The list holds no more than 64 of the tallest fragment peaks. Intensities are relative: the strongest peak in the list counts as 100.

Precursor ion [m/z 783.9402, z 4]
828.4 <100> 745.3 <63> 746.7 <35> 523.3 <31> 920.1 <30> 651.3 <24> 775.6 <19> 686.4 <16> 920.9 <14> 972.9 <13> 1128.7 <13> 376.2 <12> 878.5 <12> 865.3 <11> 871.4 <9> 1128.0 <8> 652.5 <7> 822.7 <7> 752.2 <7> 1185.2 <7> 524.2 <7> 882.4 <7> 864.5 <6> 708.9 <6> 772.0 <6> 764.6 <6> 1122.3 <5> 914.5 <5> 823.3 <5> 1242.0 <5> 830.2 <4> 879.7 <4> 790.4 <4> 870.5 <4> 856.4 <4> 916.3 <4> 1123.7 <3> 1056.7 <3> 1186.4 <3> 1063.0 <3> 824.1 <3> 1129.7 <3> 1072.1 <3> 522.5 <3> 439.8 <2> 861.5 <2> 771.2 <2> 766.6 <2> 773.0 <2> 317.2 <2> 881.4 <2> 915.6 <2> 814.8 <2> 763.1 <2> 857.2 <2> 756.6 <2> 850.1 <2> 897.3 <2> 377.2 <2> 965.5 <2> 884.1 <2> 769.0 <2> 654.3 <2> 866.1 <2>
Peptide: (tmt)-GTMGLQVGASK(tmt)PDENPTINLQFK(tmt) [good, 90%]
Mods: a TMT 6/10/11-plex tag on the N-terminus, a TMT 6/10/11-plex tag on K11 and a TMT 6/10/11-plex tag on K23
Monoisotopic mass: 3131.7258 Da
Protein: AP-3 complex subunit mu-2 (Ap3m2, Q8R2R9)
Residues: 356-378
Species: Mus musculus
Precursor neutral mass: 3131.732 Da
Peak identities: y1 = 376.2, y2 = 523.3, y3 = 651.3, y4 = 764.6, y5 = 878.5, b11 2+ = 745.3, b15 2+ = 972.9, b18 2+ = 1128.0, b19 2+ = 1185.2, y5-NH3 = 861.5, y1 M+1 = 377.2, y2 M+1 = 524.2, y5 M+1 = 879.7

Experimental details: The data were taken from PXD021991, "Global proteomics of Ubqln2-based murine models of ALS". Species in the dataset: Homo sapiens and Mus musculus. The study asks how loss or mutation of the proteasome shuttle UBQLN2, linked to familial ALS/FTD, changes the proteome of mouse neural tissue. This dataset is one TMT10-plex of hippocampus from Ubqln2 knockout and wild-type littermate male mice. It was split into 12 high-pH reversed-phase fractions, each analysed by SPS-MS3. The sample: material: hippocampus; tmt channels: Ubqln2 knockout and wild type littermates mixed; method: TMT10-plex SPS-MS3, Orbitrap Fusion; fraction: 2. enzyme=trypsin. Fragmentation by CID. Expect fragment mass errors of up to 0.5 m/z.